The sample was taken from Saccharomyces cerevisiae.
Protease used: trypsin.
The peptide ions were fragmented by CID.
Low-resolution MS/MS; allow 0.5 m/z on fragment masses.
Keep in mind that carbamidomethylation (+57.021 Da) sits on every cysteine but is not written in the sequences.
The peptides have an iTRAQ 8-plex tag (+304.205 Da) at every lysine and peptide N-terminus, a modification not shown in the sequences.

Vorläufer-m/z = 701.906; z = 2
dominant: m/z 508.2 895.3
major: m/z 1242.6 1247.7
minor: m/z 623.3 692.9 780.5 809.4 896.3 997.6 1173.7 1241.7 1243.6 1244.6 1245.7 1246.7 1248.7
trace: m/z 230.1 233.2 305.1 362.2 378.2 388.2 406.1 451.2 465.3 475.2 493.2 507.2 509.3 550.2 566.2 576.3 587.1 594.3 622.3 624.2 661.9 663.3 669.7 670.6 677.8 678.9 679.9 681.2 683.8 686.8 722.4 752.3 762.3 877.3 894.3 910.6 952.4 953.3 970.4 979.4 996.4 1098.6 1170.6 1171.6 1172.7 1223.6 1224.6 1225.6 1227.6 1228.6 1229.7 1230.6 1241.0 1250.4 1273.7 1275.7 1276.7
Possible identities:
* TSTSVDGK | 0.99
Theoretical neutral mass: 1401.7925 Da; Matched intensity: 52%; Backbone bonds with an ion: 7 of 7; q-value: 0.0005; Species: Saccharomyces cerevisiae
Peaks accounted for:
ion	m/z
b1	406.1
y1	451.2
b2	493.2
y2	508.2
y2 iso1	509.3
b3	594.3
y3	623.3
y3 iso1	624.2
b4	681.2
parent-H2O^2	692.9
y4	722.4
b5-H2O	762.3
b5	780.5
y5	809.4
b6	895.3
b6 iso1	896.3
y6	910.6
b7	952.4
b7 iso1	953.3
y7	997.6